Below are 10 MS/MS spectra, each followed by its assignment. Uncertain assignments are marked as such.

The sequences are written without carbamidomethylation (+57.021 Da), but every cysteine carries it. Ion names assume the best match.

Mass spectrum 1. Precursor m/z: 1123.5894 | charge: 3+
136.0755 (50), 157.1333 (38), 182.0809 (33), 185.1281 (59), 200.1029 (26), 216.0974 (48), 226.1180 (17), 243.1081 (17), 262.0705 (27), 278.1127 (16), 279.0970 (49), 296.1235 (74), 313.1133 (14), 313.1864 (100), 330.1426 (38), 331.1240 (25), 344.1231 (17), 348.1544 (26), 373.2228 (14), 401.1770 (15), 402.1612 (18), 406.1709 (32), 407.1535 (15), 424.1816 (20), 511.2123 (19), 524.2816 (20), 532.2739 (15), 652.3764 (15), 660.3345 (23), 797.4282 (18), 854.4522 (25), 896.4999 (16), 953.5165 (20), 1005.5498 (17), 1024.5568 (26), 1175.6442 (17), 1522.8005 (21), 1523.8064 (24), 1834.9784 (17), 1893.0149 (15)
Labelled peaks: [(136.0755, "immonium Y"), (157.1333, "a2"), (182.0809, "y1"), (185.1281, "b2"), (200.1029, "int AQ"), (216.0974, "int SQ"), (226.1180, "int QP"), (243.1081, "int QN"), (278.1127, "y2-H2O"), (279.0970, "y2-NH3"), (296.1235, "y2"), (313.1864, "b3"), (330.1426, "int SQN"), (348.1544, "int PSY"), (373.2228, "int PFK"), (401.1770, "int ASQN"), (406.1709, "y3-H2O"), (407.1535, "y3-NH3"), (424.1816, "y3"), (511.2123, "y4"), (660.3345, "b6"), (1834.9784, "b18")]
Peptide matches:
#1 IAQPSYPPARPASTLNVAGPFKGPQAAVASQNY, probability 90%
Error: +4.5 ppm; From protein: Synaptopodin-2 (SYNPO2, Q9UMS6); Organism: Homo sapiens

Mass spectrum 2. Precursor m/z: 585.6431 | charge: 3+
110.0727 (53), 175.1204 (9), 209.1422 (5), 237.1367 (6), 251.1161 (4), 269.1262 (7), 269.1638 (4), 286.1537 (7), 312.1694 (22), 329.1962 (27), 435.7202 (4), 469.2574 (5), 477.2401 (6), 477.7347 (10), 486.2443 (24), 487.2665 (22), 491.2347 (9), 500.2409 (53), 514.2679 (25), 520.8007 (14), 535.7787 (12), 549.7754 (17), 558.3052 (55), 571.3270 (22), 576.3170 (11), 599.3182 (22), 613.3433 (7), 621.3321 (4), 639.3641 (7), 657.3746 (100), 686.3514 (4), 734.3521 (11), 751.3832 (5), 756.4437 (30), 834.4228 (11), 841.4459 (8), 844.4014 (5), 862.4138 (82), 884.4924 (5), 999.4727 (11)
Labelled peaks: [(110.0727, "immonium H"), (175.1204, "y1"), (209.1422, "int HV-CO"), (237.1367, "int HV"), (312.1694, "y3-NH3"), (329.1962, "y3"), (469.2574, "y5-H2O"), (487.2665, "y5"), (558.3052, "y6"), (621.3321, "y12++"), (639.3641, "y7-H2O"), (657.3746, "y7"), (756.4437, "y8")]
Peptide matches:
#1 RKLDYGQHVVAGTPGR isolated at M+1, probability 55%
#2 RKLDYGQ(+0.98)HVVAGTPGR, probability 35%
#3 none of these, probability 10%
A deamidated peptide is hard to tell from a heavier isotope of the unmodified one.
From protein: Eukaryotic initiation factor 4A-III (EIF4A3, P38919); Organism: Homo sapiens

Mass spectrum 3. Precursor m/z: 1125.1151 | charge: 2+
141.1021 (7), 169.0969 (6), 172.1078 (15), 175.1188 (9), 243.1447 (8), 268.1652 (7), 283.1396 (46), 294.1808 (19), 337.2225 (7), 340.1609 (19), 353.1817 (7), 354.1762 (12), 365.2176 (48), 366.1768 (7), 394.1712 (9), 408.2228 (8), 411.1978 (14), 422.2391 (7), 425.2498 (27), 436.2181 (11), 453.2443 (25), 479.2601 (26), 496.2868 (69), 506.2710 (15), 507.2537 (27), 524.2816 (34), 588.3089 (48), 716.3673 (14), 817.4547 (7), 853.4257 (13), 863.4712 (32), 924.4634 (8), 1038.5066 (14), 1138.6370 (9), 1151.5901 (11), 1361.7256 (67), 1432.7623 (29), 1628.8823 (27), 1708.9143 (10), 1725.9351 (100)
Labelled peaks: [(141.1021, "a2"), (169.0969, "b2"), (175.1188, "y1"), (268.1652, "int GLP"), (283.1396, "int PGQ"), (294.1808, "int PPV"), (340.1609, "int PGQG"), (354.1762, "b4"), (365.2176, "int GLPP"), (394.1712, "b5-NH3"), (411.1978, "b5"), (453.2443, "int PGQGL"), (496.2868, "a6"), (506.2710, "b6-H2O"), (507.2537, "b6-NH3"), (524.2816, "b6"), (588.3089, "y5"), (716.3673, "y6"), (817.4547, "b9"), (853.4257, "y7"), (863.4712, "y16++"), (924.4634, "y8"), (1038.5066, "y9"), (1151.5901, "y10"), (1361.7256, "y12"), (1432.7623, "y13"), (1628.8823, "y15"), (1708.9143, "y16-NH3"), (1725.9351, "y16")]
Peptide matches:
#1 APGQGLPPVAPILNAHQPSTQR, probability 99%
Error: +3.6 ppm; From protein: Integrin alpha-7 (ITGA7, Q13683); Organism: Homo sapiens

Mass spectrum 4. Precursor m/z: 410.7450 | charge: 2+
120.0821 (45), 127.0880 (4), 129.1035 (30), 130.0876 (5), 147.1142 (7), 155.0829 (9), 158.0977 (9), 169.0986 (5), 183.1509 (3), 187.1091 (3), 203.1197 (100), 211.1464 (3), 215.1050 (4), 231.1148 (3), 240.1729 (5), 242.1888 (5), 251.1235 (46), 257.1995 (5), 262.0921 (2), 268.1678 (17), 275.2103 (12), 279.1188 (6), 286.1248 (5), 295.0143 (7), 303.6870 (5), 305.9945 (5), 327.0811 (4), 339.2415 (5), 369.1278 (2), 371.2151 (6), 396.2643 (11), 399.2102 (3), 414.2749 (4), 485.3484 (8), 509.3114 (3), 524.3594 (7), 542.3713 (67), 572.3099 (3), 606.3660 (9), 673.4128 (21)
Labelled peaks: [(120.0821, "immonium F"), (127.0880, "int GP-CO"), (129.1035, "y1-H2O"), (130.0876, "y1-NH3"), (147.1142, "y1"), (155.0829, "int GP"), (183.1509, "int PL-CO"), (211.1464, "int PL"), (242.1888, "int LK"), (251.1235, "a2"), (257.1995, "y2-H2O"), (268.1678, "int GPL"), (275.2103, "y2"), (279.1188, "b2"), (286.1248, "int MGP"), (339.2415, "int PLK"), (396.2643, "int GPLK"), (399.2102, "int MGPL"), (485.3484, "y4"), (542.3713, "y5"), (673.4128, "y6")]
Peptide matches:
#1 FMGPLKK, probability 99%
Error: +9.5 ppm; From protein: Large ribosomal subunit protein uL3 (RPL3, P39023); Organism: Homo sapiens

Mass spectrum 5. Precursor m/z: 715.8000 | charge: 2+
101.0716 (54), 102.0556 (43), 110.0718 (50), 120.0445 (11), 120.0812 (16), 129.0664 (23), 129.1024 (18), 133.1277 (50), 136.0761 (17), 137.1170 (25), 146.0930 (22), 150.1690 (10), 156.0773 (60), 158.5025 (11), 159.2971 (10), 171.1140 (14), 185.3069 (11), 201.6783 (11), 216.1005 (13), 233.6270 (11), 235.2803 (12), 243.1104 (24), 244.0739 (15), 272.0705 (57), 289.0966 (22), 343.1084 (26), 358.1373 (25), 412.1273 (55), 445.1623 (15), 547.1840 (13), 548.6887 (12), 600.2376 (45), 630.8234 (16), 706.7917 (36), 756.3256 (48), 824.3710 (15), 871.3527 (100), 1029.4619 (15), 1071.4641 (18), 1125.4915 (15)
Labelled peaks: [(101.0716, "a1"), (110.0718, "immonium H"), (156.0773, "y1"), (243.1104, "y2"), (272.0705, "b2-NH3"), (289.0966, "b2"), (343.1084, "b3-NH3"), (358.1373, "y3"), (600.2376, "y5"), (706.7917, "precursor-H2O++"), (756.3256, "y7"), (871.3527, "y8"), (1071.4641, "y10"), (1125.4915, "y11-NH3")]
Peptide matches:
#1 QCASLN(+0.98)GVNQDSH, probability 99%
Error: -2.6 ppm; From protein: A disintegrin and metalloproteinase with thrombospondin motifs 1 (ADAMTS1, Q9UHI8); Organism: Homo sapiens

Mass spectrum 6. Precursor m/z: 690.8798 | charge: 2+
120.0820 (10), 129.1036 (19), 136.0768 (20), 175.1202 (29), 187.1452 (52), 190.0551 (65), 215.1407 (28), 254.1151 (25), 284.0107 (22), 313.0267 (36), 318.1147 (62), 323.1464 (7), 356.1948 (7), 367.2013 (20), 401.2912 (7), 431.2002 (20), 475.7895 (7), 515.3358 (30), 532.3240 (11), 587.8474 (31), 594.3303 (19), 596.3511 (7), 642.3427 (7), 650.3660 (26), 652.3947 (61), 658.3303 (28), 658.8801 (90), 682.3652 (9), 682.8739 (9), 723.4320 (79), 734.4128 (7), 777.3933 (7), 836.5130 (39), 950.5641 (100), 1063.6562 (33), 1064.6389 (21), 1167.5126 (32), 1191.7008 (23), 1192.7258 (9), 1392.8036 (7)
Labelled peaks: [(175.1202, "y1"), (190.0551, "b1"), (254.1151, "b2-CH4SO"), (318.1147, "b2"), (323.1464, "int AHN"), (356.1948, "int QLN"), (367.2013, "b3-CH4SO"), (401.2912, "y3"), (431.2002, "b3"), (475.7895, "y8++"), (515.3358, "y4"), (532.3240, "y9++"), (587.8474, "y10-NH3++"), (594.3303, "b5-CH4SO"), (596.3511, "y10++"), (652.3947, "y5"), (658.3303, "b5"), (658.8801, "precursor-CH4SO++"), (682.3652, "precursor-NH3++"), (723.4320, "y6"), (836.5130, "y7"), (950.5641, "y8"), (1063.6562, "y9"), (1191.7008, "y10")]
Peptide matches:
#1 (+42.01)-M(+15.99)QLNLAHNILR, probability 99%
Error: +7.7 ppm; From protein: Prolargin (PRELP, P51888); Organism: Homo sapiens

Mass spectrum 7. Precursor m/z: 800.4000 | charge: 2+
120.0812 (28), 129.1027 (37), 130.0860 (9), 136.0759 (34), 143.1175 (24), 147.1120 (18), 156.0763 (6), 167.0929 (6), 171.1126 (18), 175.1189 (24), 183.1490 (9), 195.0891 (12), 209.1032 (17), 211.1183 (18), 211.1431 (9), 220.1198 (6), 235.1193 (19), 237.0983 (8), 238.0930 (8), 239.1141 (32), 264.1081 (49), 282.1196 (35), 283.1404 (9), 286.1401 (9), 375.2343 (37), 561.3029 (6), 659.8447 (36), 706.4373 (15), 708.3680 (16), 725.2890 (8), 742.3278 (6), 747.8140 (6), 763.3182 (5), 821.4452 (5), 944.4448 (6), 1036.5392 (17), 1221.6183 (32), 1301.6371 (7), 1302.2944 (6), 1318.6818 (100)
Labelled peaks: [(120.0812, "immonium F"), (175.1189, "y1"), (235.1193, "int HP"), (264.1081, "b2-H2O"), (282.1196, "b2"), (283.1404, "int PGQ"), (375.2343, "y3"), (561.3029, "y5"), (659.8447, "y12++"), (708.3680, "y6"), (821.4452, "y7"), (1036.5392, "y9"), (1221.6183, "y11"), (1301.6371, "y12-NH3"), (1318.6818, "y12")]
Peptide matches:
#1 (+43.01)-THPGQSQLFADLSR, probability 99%
Error: +3.3 ppm; From protein: Amine oxidase [copper-containing] 3 (AOC3, Q16853); Organism: Homo sapiens

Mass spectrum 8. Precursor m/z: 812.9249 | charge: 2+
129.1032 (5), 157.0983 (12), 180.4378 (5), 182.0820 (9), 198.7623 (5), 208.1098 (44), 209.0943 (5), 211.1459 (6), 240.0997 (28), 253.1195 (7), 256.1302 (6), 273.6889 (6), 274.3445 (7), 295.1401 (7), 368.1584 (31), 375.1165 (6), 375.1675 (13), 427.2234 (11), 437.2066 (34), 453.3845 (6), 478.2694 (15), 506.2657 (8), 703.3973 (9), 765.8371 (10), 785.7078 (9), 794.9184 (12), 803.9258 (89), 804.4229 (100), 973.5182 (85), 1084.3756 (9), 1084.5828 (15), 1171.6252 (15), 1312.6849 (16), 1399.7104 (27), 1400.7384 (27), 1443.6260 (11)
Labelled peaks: [(182.0820, "y1"), (208.1098, "b2-H2O"), (209.0943, "b2-NH3"), (211.1459, "int PL"), (253.1195, "y2"), (256.1302, "int PSA"), (295.1401, "b3-H2O"), (427.2234, "int SPLE"), (437.2066, "y4"), (506.2657, "b5-NH3"), (803.9258, "precursor-H2O++"), (804.4229, "precursor-NH3++"), (973.5182, "y9"), (1084.5828, "b10-NH3"), (1171.6252, "b11-NH3"), (1312.6849, "y12"), (1399.7104, "y13")]
Peptide matches:
#1 QPSPLEPRPVSPSAY, probability 90%
Error: +5.9 ppm; From protein: THAP domain-containing protein 7 (THAP7, Q9BT49); Organism: Homo sapiens

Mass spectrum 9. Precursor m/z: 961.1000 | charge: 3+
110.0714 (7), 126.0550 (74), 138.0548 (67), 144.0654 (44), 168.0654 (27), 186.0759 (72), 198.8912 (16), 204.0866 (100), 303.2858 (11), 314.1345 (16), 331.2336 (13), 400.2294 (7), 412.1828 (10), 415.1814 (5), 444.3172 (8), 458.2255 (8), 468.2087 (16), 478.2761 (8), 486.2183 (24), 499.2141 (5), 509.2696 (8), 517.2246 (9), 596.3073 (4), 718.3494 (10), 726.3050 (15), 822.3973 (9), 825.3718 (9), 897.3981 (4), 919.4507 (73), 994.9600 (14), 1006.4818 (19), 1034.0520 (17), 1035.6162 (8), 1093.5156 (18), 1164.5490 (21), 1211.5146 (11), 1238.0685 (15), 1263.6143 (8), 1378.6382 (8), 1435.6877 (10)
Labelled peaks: [(110.0714, "immonium H"), (204.0866, "b4++"), (314.1345, "int DPT"), (412.1828, "int PGEQ"), (415.1814, "int PTDT"), (486.2183, "int PTDTA"), (509.2696, "y4"), (596.3073, "y5"), (822.3973, "y7"), (919.4507, "y8"), (994.9600, "y19++"), (1006.4818, "y9"), (1093.5156, "y10"), (1164.5490, "y11"), (1263.6143, "y12"), (1378.6382, "y13")]
Peptide matches:
#1 HGPDPTDTAPGEQAQDVASSPPESSFQK isolated at M+1, probability 90%
From protein: Endoplasmic reticulum resident protein 44 (ERP44, Q9BS26); Organism: Homo sapiens

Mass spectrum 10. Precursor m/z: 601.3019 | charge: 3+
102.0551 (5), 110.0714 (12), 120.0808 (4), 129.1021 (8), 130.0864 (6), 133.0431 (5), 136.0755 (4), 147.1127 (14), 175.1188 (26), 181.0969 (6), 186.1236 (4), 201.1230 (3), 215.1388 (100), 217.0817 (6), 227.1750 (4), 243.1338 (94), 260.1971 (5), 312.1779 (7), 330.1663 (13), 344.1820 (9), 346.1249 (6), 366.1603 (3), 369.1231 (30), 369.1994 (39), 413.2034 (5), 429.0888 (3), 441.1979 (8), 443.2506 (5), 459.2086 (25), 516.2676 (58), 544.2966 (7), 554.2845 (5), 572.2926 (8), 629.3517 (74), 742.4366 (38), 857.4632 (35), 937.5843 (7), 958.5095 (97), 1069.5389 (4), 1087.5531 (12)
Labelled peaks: [(102.0551, "immonium E"), (110.0714, "immonium H"), (120.0808, "immonium F"), (175.1188, "y1"), (215.1388, "int LE-CO"), (217.0817, "int TD"), (227.1750, "int IL"), (243.1338, "int LE"), (312.1779, "y2"), (330.1663, "int TDI"), (344.1820, "int LET"), (346.1249, "int ETD"), (369.1994, "y3"), (443.2506, "int TDIL"), (459.2086, "int LETD"), (516.2676, "y4"), (629.3517, "y5"), (742.4366, "y6"), (857.4632, "y7"), (958.5095, "y8"), (1069.5389, "y9-H2O"), (1087.5531, "y9")]
Peptide matches:
#1 (+43.01)-MVGDRLETDILFGHR, probability 90%
Error: -5.7 ppm

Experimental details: organism=Homo sapiens. Fragmented using HCD.